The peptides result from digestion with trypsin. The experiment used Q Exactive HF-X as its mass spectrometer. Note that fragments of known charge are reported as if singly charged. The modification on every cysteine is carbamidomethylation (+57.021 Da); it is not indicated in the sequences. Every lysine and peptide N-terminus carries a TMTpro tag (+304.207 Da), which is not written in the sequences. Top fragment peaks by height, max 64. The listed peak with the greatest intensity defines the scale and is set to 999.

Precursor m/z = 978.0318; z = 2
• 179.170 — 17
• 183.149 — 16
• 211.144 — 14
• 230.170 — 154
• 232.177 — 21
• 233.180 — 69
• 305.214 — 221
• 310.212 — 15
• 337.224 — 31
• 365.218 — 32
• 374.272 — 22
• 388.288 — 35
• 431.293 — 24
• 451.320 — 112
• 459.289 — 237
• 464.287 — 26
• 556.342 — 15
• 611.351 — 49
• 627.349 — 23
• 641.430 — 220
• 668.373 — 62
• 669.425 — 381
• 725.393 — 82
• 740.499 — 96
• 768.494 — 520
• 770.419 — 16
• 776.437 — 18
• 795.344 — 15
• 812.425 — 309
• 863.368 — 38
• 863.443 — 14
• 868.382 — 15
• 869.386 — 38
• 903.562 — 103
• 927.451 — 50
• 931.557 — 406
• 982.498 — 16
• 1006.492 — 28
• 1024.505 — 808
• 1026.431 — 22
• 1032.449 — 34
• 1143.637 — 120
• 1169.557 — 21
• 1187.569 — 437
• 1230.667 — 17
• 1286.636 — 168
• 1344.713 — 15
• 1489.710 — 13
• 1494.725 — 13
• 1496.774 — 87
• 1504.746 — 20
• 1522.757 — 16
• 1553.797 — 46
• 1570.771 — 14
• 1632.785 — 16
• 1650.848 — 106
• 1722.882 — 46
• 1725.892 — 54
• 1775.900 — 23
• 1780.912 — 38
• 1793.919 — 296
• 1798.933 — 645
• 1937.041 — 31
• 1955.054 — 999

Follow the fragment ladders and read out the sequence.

From precursor m/z 978.0318 and charge 2+, the neutral mass comes to 1954.049 Da.

y series, read from the C-terminus, starting from water plus a proton (19.018):
y1 451.320: +432.302 = K(+304.21)
y2 611.351: +160.031 = C(+57.02)
y3 668.373: +57.022 = G
y4 725.393: +57.020 = G
y5 812.425: +87.032 = S
y6 927.451: +115.026 = D
y7 1024.505: +97.054 = P
y8 1187.569: +163.064 = Y
y9 1286.636: +99.067 = V
y11 1496.774: +210.138 = a gap (could be L/I + P, in either order)
y12 1553.797: +57.023 = G
Between the last y ion and the whole peptide (MH+): 401.26 = P with the terminal +304.21

The b-ion series, read from the N-terminus, with a start of 1.007 (one proton):
b2 459.289: +458.282 = a gap (could be G + P, after taking off the terminal +304.21, in either order)
b3 556.342: +97.053 = P
b4 669.425: +113.083 = L/I
b5 768.494: +99.069 = V
b6 931.557: +163.063 = Y
b8 1143.637: +212.080 = a gap (could be D + P, in either order)
b9 1230.667: +87.030 = S
b(n) 1344.713: +114.046 = a mass that would fit N, or G + G
b(n) 1504.746: +160.033 = C(+57.02)
The gap from the last b ion to the whole peptide (MH+, less water) is 432.30, which corresponds to K(+304.21)

Result: PGPIVYPDSGGCK, 1954.048 Da (calculated). Caveat: nothing in these steps tells L from I.

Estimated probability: 99%
Assigned peaks:
mz,ion
183.149,int. PI-CO
211.144,int. PI
305.214,whole tag
310.212,int. PIV
374.272,a1+
431.293,a2+
451.320,y1+
459.289,b2+
556.342,b3+
611.351,y2+
641.430,a4+
668.373,y3+
669.425,b4+
725.393,y4+
740.499,a5+
768.494,b5+
812.425,y5+
903.562,a6+
927.451,y6+
931.557,b6+
1006.492,y7-H2O+
1024.505,y7+
1143.637,b8+
1169.557,y8-H2O+
1187.569,y8+
1230.667,b9+
1286.636,y9+
1344.713,b11+
1496.774,y11+
1504.746,b12+
1553.797,y12+
1955.054,precursor+